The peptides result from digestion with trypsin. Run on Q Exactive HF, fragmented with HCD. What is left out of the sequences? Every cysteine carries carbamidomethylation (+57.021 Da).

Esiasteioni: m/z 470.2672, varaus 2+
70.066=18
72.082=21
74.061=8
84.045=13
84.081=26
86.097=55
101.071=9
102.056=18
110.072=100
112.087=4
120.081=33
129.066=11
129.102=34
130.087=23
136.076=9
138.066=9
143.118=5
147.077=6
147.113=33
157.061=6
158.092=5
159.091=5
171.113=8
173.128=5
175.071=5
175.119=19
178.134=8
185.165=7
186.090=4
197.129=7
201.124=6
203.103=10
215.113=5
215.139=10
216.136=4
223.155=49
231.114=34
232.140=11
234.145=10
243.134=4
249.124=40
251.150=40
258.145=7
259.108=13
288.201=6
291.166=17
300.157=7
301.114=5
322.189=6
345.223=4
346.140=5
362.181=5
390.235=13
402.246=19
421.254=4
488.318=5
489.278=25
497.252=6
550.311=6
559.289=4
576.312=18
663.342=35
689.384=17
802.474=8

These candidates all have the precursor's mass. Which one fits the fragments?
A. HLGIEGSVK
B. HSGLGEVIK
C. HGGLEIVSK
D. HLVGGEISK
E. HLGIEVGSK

Select E (HLGIEVGSK). Number of matched b and y ions: 6 for A, 3 for B, 3 for C, 5 for D and 8 for E.

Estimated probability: 0.99
What each peak is:
72.082  imm(V)
84.045  imm(E-H2O)
84.081  imm(K-NH3)
86.097  imm(L/I)
102.056  imm(E)
110.072  imm(H)
129.102  y1-H2O
130.087  y1-NH3
143.118  int LG-CO
147.113  y1
171.113  int LG
215.139  int IE-CO
216.136  y2-H2O
223.155  a2
234.145  y2
243.134  int IE
251.150  b2
291.166  y3
300.157  int GIE
390.235  y4
421.254  b4
689.384  y7
802.474  y8